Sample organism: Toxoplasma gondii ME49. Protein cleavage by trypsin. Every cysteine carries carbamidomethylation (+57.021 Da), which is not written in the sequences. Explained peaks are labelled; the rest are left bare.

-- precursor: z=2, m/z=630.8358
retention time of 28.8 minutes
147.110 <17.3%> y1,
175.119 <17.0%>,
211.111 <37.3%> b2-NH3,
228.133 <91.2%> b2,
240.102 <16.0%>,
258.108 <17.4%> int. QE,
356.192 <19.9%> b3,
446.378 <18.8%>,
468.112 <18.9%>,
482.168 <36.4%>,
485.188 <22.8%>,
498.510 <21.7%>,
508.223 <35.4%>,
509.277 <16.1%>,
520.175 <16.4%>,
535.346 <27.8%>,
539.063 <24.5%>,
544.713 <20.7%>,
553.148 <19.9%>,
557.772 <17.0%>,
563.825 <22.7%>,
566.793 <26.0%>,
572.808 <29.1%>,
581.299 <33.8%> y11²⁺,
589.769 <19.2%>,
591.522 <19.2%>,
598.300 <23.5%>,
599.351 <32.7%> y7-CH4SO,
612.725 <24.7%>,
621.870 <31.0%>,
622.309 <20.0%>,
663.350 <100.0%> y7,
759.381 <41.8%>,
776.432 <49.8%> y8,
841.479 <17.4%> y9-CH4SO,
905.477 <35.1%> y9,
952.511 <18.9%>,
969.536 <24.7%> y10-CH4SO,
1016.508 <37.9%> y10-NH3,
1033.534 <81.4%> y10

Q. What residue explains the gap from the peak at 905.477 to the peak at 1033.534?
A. Peak-to-peak difference 128.057; matches glutamine (Q), residue mass 128.059.

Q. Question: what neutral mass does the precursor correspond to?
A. Result 1259.657 Da; calc: (m/z − 1.00728) × 2.

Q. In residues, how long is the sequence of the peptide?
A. A total of 12 residues.

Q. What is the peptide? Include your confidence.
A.
* VQQELGALM(+15.99)GAK (confidence 0.99)